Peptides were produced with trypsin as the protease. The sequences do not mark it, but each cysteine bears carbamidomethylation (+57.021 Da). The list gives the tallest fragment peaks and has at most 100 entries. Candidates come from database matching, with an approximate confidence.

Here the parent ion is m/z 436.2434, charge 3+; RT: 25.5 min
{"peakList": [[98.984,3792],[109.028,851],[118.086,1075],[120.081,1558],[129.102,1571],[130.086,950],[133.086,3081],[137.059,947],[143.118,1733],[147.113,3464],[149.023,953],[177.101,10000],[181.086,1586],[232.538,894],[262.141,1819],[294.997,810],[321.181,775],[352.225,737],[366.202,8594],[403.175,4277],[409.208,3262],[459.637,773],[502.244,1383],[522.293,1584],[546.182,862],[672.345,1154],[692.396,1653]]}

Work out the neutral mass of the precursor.
Taking the proton mass 1.00728 off the m/z and then multiplying by 3 gives 1305.708 Da.

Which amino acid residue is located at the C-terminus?
The residue is lysine (K).

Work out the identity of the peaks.
y1 = 147.11 | y2 = 262.14 | y3 = 409.21 | y4 = 522.29 | y6 = 692.40 | b3 = 403.18 | b4 = 502.24 | b6 = 672.35 | y1-H2O = 129.10 | y1-NH3 = 130.09 | imm F = 120.08

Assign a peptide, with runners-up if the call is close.
MRDVIGIIFDK
Reliability: 99%

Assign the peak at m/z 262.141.
m/z 262.141 = y2; the last 2 residues (DK), charge 1+.

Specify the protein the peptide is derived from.
Flagellar protein FlaG (AA977_03500, A0A1A9HE81, Helicobacter pylori), residues 113 to 123 (other genes whose proteins hold it: 21).

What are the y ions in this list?
y1, y2, y3, y4 and y6.